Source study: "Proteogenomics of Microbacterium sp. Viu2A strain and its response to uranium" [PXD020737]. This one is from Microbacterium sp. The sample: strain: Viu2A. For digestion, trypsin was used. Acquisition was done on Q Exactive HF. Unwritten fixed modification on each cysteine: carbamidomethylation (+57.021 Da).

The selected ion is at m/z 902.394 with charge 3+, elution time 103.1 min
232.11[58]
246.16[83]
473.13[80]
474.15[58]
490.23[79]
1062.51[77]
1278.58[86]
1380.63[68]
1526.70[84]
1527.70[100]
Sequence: QMDDAGDIWFFTSEDTEKVDEAR, low
Neutral mass: 2704.160 Da
Peak labels:
232.11: a2+
246.16: y2+
473.13: b4-NH3+
490.23: y4+
1062.51: y9+
1278.58: y11+
1526.70: y13+
1527.70: y13+ 13C